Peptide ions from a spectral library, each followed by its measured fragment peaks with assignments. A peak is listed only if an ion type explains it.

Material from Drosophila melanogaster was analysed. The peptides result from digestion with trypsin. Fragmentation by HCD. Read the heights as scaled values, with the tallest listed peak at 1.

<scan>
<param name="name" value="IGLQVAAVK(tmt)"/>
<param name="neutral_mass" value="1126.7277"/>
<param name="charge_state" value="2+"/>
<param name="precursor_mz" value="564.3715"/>
<mz>143.118 171.113 200.140 214.156 228.135 230.171 242.150 256.203 284.198 299.172 341.219 359.249 370.208 376.277 384.262 395.231 398.241 412.257 475.345 546.383 599.410 617.420 716.488 827.522 844.549</mz>
<intensity>0.25 0.41 0.15 0.02 0.09 0.36 0.30 0.02 0.14 0.34 0.03 0.02 0.02 0.74 0.03 0.02 0.07 0.10 0.48 0.58 0.03 1.00 0.37 0.08 0.05</intensity>
<annotation>"a(2)" "b(2)" "int. QV-CO" "int. LQ-CO" "int. QV" "tag ion" "int. LQ" "a(3)" "b(3)" "int. GLQ" "int. LQV" "y(1)-NH3" "int. QVAA" "y(1)" "a(4)" "b(4)-NH3" "int. GLQV" "b(4)" "y(2)" "y(3)" "y(4)-H2O" "y(4)" "y(5)" "y(6)-NH3" "y(6)"</annotation>
</scan>
Match probability: 0.99

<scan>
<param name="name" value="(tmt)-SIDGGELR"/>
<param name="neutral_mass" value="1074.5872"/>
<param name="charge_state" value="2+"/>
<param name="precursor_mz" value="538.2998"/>
<mz>102.055 112.087 157.108 158.093 175.119 230.077 230.170 244.093 271.177 288.203 317.202 359.120 402.292 430.287 514.261 531.289 545.314 602.335 631.362 646.315 659.357 760.406 788.399</mz>
<intensity>0.22 0.12 0.07 0.38 1.00 0.05 0.56 0.19 0.22 0.77 0.33 0.15 0.11 0.10 0.05 0.60 0.32 0.15 0.11 0.09 0.31 0.32 0.20</intensity>
<annotation>"imm. E" "imm. R-NH3" "y(1)-H2O" "y(1)-NH3" "y(1)" "int. DGG" "tag ion" "int. GGE" "y(2)-NH3" "y(2)" "b(1)" "int. DGGE" "a(2)" "b(2)" "y(5)-NH3" "y(5)" "b(3)" "b(4)" "a(5)" "y(6)" "b(5)" "a(6)" "b(6)"</annotation>
</scan>
Match probability: 0.99